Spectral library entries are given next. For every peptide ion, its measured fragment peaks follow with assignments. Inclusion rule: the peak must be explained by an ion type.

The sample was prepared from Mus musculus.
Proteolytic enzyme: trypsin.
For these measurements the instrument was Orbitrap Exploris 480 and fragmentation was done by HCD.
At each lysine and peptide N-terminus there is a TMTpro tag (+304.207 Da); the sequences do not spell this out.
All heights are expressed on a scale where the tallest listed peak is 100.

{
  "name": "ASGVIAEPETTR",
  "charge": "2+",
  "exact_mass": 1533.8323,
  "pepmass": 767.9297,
  "msms": {"175.120": [100, "y1"],"276.169": [15, "y2"],"305.217": [25, "tag ion"],"328.153": [20, "internal PET"],"376.255": [37, "b1"],"377.217": [13, "y3"],"520.309": [26, "b3"],"586.287": [20, "y5-17"],"591.382": [12, "a4"],"603.314": [92, "y5"],"619.380": [23, "b4"],"732.464": [17, "b5"],"803.504": [12, "b6"],"932.545": [24, "b7"],"933.548": [25, "b7 M+1"]}
}
Match probability: 99%

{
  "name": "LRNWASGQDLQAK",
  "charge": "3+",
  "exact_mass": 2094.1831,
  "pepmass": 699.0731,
  "msms": {"159.093": [8, "immonium W"],"305.216": [12, "tag ion"],"418.301": [7, "b1"],"451.324": [41, "y1"],"516.804": [5, "b6^2+"],"522.362": [48, "y2"],"545.316": [5, "b7^2+"],"609.343": [7, "b8^2+"],"633.395": [15, "y3-17"],"650.422": [23, "y3"],"658.351": [6, "b9-17^2+"],"666.859": [100, "b9^2+"],"671.423": [9, "b3-17"],"693.402": [6, "precursor-17^3+"],"723.402": [10, "b10^2+"],"763.507": [22, "y4"],"787.431": [19, "b11^2+"],"857.504": [8, "b4-17"],"878.534": [6, "y5"],"928.540": [11, "b5-17"],"945.568": [7, "b5"],"1089.622": [6, "b7"],"1189.683": [5, "a8"],"1217.678": [5, "b8"],"1315.686": [8, "b9-17"],"1332.710": [49, "b9"],"1445.800": [6, "b10"],"1545.861": [8, "a11"],"1573.859": [10, "b11"]}
}
Match probability: 99%

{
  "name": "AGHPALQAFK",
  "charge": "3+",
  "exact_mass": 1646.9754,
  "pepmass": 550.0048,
  "msms": {"120.082": [64, "immonium F"],"141.103": [20, "internal PA-28"],"169.099": [31, "internal PA"],"242.152": [5, "internal LQ"],"282.184": [9, "internal PAL"],"285.672": [47, "b3^2+"],"305.216": [14, "tag ion"],"313.190": [3, "internal ALQ"],"334.199": [16, "b4^2+"],"348.259": [3, "a1"],"369.718": [45, "b5^2+"],"376.254": [10, "b1"],"410.243": [6, "internal PALQ"],"426.261": [10, "b6^2+"],"433.277": [40, "b2"],"451.324": [38, "y1"],"490.291": [6, "b7^2+"],"525.810": [3, "b8^2+"],"542.342": [36, "a3"],"570.337": [100, "b3"],"598.394": [35, "y2"],"669.431": [31, "y3"],"738.428": [5, "b5"],"779.481": [3, "y4-18"],"780.464": [11, "y4-17"],"797.491": [11, "y4"],"910.576": [8, "y5"],"981.616": [3, "y6"],"1078.666": [3, "y7"]}
}
Match probability: 99%

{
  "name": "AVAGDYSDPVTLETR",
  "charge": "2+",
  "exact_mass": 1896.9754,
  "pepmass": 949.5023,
  "msms": {"136.077": [4, "immonium Y"],"158.094": [3, "y1-17"],"169.135": [3, "internal PV-28"],"175.121": [15, "y1"],"197.130": [2, "internal PV"],"259.143": [4, "y2-17"],"276.169": [18, "y2"],"280.168": [5, "internal PVT-18"],"298.179": [4, "internal PVT"],"305.217": [8, "tag ion"],"348.259": [6, "a1"],"376.255": [26, "b1"],"447.329": [3, "a2"],"475.324": [17, "b2"],"518.298": [2, "y4"],"540.308": [3, "internal PVTLE"],"546.362": [10, "b3"],"603.385": [2, "b4"],"619.346": [2, "y5"],"718.412": [13, "b5"],"797.459": [2, "y7-18"],"815.469": [99, "y7"],"816.473": [100, "y7 M+1"],"881.477": [2, "b6"],"930.497": [2, "y8"],"968.510": [2, "b7"],"1083.538": [18, "b8"],"1180.595": [9, "b9"],"1352.645": [2, "y12"],"1423.682": [3, "y13"]}
}
Match probability: 99%